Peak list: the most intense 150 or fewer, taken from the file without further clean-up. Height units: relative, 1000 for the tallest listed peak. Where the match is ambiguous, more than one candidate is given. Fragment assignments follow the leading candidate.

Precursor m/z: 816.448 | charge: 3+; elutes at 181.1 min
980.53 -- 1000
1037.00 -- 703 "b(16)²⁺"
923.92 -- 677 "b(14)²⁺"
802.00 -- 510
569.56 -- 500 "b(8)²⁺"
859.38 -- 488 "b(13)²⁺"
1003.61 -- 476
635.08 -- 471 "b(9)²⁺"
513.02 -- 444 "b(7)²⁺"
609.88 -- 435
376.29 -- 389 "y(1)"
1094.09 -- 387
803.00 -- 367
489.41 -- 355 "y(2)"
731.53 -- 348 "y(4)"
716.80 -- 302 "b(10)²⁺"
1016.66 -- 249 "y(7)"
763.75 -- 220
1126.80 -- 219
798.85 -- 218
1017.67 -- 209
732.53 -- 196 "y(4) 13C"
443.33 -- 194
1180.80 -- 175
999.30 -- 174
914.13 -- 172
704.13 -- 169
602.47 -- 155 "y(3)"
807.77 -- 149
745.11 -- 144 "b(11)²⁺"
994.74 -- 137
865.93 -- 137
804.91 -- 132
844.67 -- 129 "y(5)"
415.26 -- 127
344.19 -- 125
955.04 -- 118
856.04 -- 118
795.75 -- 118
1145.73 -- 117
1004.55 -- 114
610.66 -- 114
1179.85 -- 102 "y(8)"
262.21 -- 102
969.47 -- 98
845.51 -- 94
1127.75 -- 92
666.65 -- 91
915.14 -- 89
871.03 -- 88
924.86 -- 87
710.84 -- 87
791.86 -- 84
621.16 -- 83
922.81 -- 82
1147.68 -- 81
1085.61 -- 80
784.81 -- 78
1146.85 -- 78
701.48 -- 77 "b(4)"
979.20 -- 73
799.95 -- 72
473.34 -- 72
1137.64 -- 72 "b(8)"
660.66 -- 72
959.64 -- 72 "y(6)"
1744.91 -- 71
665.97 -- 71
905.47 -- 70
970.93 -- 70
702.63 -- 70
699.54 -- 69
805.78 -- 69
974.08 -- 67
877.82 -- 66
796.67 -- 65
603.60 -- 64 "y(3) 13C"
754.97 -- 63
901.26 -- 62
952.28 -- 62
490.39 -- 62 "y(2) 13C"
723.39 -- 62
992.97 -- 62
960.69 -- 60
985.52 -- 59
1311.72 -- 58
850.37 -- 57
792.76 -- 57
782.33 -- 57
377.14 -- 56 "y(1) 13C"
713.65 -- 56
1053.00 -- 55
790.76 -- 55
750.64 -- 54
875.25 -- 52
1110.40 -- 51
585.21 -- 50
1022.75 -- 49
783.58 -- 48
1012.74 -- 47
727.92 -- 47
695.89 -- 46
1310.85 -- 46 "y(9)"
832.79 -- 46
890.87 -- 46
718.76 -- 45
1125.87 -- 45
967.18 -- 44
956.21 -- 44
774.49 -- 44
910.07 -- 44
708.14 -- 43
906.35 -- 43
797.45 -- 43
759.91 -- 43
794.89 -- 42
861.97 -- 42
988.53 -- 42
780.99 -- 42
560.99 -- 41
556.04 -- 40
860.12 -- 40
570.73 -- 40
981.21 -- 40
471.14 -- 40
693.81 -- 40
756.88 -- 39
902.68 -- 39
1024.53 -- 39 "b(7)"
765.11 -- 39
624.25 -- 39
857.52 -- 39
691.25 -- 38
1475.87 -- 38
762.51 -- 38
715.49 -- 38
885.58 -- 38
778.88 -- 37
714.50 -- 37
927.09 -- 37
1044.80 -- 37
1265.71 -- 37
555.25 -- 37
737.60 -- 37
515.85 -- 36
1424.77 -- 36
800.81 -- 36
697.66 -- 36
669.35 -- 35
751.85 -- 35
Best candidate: (+229.16)-TLQEHADLMYGDIELLK(+229.16) - 99%
Modifications: a TMT 6/10/11-plex tag on the N-terminus and a TMT 6/10/11-plex tag on K17; Molecular formula: C104[13C]8H181N23[15N]2O33S; Theoretical neutral mass: 2446.3183 Da; Explained intensity: 34%; Bond coverage: 11 of 16; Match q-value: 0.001; Observed mass: 2446.322 Da; Residues whose order the peaks leave open: T1-E4, H5-D7

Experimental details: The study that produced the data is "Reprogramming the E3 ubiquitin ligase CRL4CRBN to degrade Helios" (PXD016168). The sample is from Homo sapiens. Sample conditions: run type: fraction series; strain: Jurkat; material: cells; health: T-cell acute lymphoblastic leukemia cell line; time: 4 hours; tmt channels: vehicle (DMSO) x3, ALV1 1 µM, ALV2 1 µM; fraction: 18. The digesting enzyme was trypsin. Instrument = Orbitrap Fusion Lumos; fragmentation = CID. Low-resolution MS/MS; allow 0.5 m/z on fragment masses.